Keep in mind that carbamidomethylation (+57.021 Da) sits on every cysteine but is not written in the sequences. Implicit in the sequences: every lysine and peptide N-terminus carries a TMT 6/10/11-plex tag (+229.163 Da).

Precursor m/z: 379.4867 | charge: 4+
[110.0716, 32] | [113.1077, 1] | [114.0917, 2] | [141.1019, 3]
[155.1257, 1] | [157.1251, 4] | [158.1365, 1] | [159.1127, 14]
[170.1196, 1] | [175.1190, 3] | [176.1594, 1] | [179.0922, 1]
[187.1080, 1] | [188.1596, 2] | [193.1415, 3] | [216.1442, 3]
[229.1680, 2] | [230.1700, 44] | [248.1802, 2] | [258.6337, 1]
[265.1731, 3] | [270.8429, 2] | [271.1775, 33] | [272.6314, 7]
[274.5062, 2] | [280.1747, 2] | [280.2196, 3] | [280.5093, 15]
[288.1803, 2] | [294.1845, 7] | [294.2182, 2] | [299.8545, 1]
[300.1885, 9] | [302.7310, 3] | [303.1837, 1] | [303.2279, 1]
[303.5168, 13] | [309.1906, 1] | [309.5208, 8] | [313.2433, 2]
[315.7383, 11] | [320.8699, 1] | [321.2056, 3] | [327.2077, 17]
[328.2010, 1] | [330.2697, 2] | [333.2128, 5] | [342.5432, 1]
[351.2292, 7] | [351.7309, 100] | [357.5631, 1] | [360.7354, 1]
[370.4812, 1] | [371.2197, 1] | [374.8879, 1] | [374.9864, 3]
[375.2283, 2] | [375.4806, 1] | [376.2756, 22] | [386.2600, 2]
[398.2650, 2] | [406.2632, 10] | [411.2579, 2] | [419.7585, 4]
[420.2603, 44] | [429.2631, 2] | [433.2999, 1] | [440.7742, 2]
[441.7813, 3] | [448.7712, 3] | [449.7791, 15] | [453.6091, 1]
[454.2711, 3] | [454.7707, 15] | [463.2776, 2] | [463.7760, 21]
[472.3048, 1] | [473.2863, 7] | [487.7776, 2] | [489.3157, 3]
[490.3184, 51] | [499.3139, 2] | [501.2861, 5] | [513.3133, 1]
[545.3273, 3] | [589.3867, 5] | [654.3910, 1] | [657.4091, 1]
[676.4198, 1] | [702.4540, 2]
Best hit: KDHSVNK (prob. 0.99)
Mods: only the fixed ones | Chemical formula: C58[13C]12H118N15[15N]3O18 | Calculated monoisotopic mass: 1513.9185 Da | Precursor mass error: -0.5 ppm | Explained intensity: 61% | Backbone bonds with an ion: 6 of 6 | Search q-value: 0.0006 | Protein match: Lymphocyte antigen 6H (LY6H, A0A8I3RYC5) | Order not fixed by the main ion series: none
Peak assignments: y1+ (376.2756) | y2+ (490.3184) | y3+ (589.3867) | y4+ (676.4198) | b1++ (294.2182) | b2+ (702.4540) | b2++ (351.7309) | b3++ (420.2603) | b3+++ (280.5093) | b4++ (463.7760) | b4+++ (309.5208) | b5++ (513.3133) | b5+++ (342.5432) | y2-H2O+ (472.3048) | b3-H2O++ (411.2579) | b4-H2O++ (454.7707) | parent-H2O++++ (374.9864) | parent-NH3++++ (375.2283) | int(SV-CO) (159.1127) | int(SV) (187.1080) | Imm-H (110.0716) | cleaved tag (230.1700) | parent-NH3++++ isotope (375.4806)

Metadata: The sample under study is from Canis lupus familiaris. Cerebrospinal fluid proteomes of healthy dogs, dogs with idiopathic epilepsy with or without antiepileptic medication, and dogs with seizures due to structural brain abnormalities were compared. Individual samples were TMT-labelled and multiplexed with a pooled internal standard. Experimental condition: material: cerebrospinal fluid. Enzymatic digestion was performed using trypsin. Mass spectrometer: Q Exactive Plus.